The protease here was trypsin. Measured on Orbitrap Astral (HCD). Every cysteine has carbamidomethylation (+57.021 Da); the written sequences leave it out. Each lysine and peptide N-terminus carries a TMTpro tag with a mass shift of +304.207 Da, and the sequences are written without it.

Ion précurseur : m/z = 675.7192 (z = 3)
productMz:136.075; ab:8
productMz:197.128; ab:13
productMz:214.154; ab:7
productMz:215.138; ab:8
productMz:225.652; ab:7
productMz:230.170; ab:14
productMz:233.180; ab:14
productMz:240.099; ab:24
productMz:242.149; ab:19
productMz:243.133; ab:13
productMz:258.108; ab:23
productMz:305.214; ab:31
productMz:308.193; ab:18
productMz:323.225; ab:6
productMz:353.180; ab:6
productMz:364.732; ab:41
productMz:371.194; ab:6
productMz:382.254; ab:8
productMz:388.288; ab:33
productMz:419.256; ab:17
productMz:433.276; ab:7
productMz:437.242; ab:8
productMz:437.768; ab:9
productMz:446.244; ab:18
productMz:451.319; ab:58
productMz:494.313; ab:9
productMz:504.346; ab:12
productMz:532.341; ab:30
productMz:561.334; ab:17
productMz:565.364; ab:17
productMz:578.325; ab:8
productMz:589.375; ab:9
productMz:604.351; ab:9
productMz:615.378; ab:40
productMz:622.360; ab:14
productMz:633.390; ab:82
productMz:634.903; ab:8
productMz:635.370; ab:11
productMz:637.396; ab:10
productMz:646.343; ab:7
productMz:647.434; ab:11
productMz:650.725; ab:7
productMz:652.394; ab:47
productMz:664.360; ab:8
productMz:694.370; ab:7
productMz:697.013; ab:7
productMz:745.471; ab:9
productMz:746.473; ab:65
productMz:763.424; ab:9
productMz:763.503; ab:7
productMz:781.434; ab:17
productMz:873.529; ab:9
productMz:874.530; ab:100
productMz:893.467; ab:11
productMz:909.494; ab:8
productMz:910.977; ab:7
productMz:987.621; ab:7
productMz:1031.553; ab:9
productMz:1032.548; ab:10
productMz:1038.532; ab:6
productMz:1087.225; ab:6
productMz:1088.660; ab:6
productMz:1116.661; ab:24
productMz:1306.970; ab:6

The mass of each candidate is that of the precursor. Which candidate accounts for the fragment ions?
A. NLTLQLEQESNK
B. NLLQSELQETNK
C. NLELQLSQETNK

NLTLQLEQESNK, listed as A. How many b and y ions does each candidate match? 13 for A, 4 for B and 4 for C.

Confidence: firm, 99%
Assigned peaks:
int LT-H2O: 197.128
int LQ-CO: 214.154
int LT: 215.138
int EQ-H2O: 240.099
int LQ: 242.149
int LE: 243.133
int EQ: 258.108
intact tag: 305.214
int QLE-H2O: 353.180
int QLE: 371.194
b1: 419.256
y5-H2O++: 446.244
y1: 451.319
a2: 504.346
b2: 532.341
y2: 565.364
b3-H2O: 615.378
b3: 633.390
y3-NH3: 635.370
y3: 652.394
b4: 746.473
y4-H2O: 763.424
y4: 781.434
b5: 874.530
y5: 909.494
b6: 987.621
y6: 1038.532
a7: 1088.660
b7: 1116.661